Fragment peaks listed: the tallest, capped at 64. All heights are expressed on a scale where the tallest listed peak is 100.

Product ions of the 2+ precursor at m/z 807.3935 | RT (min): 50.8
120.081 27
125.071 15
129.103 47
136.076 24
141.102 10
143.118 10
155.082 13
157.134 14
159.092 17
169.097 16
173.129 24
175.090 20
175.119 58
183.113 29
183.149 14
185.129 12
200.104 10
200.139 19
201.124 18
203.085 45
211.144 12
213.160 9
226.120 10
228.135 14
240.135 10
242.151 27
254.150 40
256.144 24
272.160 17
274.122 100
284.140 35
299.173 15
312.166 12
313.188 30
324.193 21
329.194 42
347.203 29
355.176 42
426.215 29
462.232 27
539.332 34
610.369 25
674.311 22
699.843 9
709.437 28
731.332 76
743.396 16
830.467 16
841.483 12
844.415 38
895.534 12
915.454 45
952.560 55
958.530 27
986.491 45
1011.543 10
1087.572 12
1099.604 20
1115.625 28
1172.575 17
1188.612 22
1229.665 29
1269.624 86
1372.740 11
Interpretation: MAAAPWAALGPDDTAR (prob. 0.99)
PTMs: none
Chemical formula: C70H108N20O22S
Matched intensity: 45%
Cleavages seen: 12 of 15
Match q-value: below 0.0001
Organism: Streptomyces peucetius
Order not fixed by the main ion series: M1-A2, P11-D12, T14-A15
Identified fragments:
120.081 27 none
125.071 15 none
129.103 47 none
136.076 24 none
141.102 10 none
143.118 10 none
155.082 13 none
157.134 14 none
159.092 17 imm W
169.097 16 none
173.129 24 none
175.090 20 a_2
175.119 58 y_1
183.113 29 none
183.149 14 none
185.129 12 none
200.104 10 none
200.139 19 none
201.124 18 none
203.085 45 b_2
211.144 12 none
213.160 9 none
226.120 10 none
228.135 14 none
240.135 10 int(AAP)
242.151 27 none
254.150 40 none
256.144 24 none
272.160 17 none
274.122 100 b_3
284.140 35 none
299.173 15 none
312.166 12 none
313.188 30 none
324.193 21 none
329.194 42 y_3-H2O
347.203 29 y_3
355.176 42 int(APW)
426.215 29 int(AAPW)
462.232 27 y_4
539.332 34 none
610.369 25 none
674.311 22 y_6
699.843 9 none
709.437 28 none
731.332 76 y_7
743.396 16 none
830.467 16 none
841.483 12 none
844.415 38 y_8
895.534 12 none
915.454 45 y_9
952.560 55 none
958.530 27 none
986.491 45 y_10
1011.543 10 none
1087.572 12 none
1099.604 20 none
1115.625 28 none
1172.575 17 y_11
1188.612 22 none
1229.665 29 none
1269.624 86 y_12
1372.740 11 none
Probably mixed in: LQALTEGAGASVDLLR (2+, m/z 807.45): b_2 242.151, b_3 313.188, y_10 958.530, y_11 1087.572, y_14 1372.740

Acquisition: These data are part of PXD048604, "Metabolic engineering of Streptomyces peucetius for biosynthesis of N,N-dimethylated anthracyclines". The sample under study is from Streptomyces peucetius subsp. caesius. Digestion of the proteins employed trypsin. Measured on Q Exactive HF (HCD).